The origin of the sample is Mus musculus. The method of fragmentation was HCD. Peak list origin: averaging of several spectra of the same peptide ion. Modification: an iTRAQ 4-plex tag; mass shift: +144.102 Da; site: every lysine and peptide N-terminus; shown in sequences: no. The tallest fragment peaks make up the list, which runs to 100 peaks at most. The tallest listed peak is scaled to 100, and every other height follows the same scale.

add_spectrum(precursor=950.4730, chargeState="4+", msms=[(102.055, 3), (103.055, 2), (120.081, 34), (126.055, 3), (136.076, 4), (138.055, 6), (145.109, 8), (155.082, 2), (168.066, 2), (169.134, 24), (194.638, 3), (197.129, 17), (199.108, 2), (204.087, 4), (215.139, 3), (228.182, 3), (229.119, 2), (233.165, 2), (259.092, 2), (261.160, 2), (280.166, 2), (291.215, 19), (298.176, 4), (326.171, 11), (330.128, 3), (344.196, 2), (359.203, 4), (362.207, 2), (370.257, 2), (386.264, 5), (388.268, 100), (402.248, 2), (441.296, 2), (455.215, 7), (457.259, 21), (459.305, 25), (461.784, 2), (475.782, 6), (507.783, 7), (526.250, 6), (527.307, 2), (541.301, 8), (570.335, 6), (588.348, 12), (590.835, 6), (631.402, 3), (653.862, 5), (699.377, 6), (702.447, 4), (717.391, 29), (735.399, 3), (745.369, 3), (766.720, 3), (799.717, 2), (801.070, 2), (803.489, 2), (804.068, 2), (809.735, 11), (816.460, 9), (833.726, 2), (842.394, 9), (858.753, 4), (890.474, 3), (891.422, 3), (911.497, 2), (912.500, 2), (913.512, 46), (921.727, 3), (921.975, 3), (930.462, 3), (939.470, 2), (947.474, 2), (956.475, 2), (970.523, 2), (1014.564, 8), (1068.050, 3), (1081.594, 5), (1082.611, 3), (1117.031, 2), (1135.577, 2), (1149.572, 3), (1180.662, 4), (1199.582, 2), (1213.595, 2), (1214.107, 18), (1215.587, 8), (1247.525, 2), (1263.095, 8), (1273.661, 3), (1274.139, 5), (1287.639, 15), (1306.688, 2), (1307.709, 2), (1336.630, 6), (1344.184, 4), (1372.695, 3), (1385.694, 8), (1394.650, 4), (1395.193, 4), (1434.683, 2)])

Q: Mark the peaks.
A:
- y1 +K, 291.215
- y2 +P, 388.268
- y2++, 194.638
- y3 +A, 459.305
- y4 +E, 588.348
- y5 +E, 717.391
- y6 +V, 816.460
- y7 +P, 913.512
- y7++, 457.259
- y8 +T, 1014.564
- y8++, 507.783
- b2 +VD, 359.203
- b3 +K, 631.402
- b5 +AT, 803.489
- b5++, 402.248
- b6++ +F, 475.782
- b7 +M, 1081.594
- b7++, 541.301
- b8 +V, 1180.662
- b8++, 590.835
- b14++, 939.470
- b17++ +PEE, 1117.031
- b19++ +YE, 1263.095
- b19+++, 842.394
- b20++ +F, 1336.630
- b20+++, 891.422
- y2-H2O, 370.257
- y3-H2O, 441.296
- y4-H2O, 570.335
- y5-H2O, 699.377
- b10-H3PO4++, 653.862
- b14-H3PO4++, 890.474
- b14-H2O++, 930.462
- b17-H3PO4++, 1068.050
- b18-H3PO4++, 1149.572
- b19-H3PO4++, 1214.107
- b20-H3PO4++, 1287.639
- b21-H3PO4++, 1344.184
- b22-H2O++, 1434.683
- internal GP, 155.082
- internal PV-CO, 169.134
- internal PV, 197.129
- internal TP, 199.108
- internal LT, 215.139
- internal VE, 229.119
- internal FL-CO, 233.165
- internal EE, 259.092
- internal FL, 261.160
- internal TPV-H2O, 280.166
- internal TPV, 298.176
- internal PVE, 326.171
- internal EEA, 330.128
- internal FLT-H2O, 344.196
- internal FLT, 362.207
- internal PVEE, 455.215
- internal PVEEA, 526.250
- imm(E), 102.055
- imm(F), 120.081
- imm(Y), 136.076
- intact tag, 145.109
- b7 M+1, 1082.611

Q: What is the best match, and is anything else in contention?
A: VDKATFMVGS[+79.9663]YGPRPEEYEFLTPVEEAPK - high

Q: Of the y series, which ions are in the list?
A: y1, y2, y3, y4, y5, y6, y7 and y8.

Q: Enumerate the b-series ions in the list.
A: b2, b3, b5, b6, b7, b8, b14, b17, b19 and b20.

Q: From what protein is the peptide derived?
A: Rho GDP-dissociation inhibitor 2 (Arhgdib, Q61599), residues 135 to 163.

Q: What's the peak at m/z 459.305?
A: The m/z 459.305 peak is y3, meaning the last 3 residues (APK), charge 1+.